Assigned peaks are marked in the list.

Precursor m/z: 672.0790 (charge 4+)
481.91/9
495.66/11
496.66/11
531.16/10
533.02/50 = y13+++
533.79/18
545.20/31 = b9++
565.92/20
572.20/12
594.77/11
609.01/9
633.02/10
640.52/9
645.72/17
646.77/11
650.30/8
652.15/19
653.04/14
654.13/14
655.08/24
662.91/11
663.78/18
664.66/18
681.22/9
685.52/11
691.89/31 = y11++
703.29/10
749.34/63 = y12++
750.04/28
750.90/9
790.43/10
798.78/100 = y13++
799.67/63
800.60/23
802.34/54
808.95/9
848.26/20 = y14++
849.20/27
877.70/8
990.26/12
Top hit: LFKPFDELVVDFQDFHVDAM[Oxidation]EK (fairly high, 90%)
PTMs: oxidation on M20 | Molecular formula: C125H181N27O37S | Share of listed intensity explained: 35% | Bond coverage: 4 of 21 | Observed mass: 2684.287 Da

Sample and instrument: Digestion: trypsin. How were the ions fragmented? By CID. Low-resolution MS/MS; allow 0.5 m/z on fragment masses.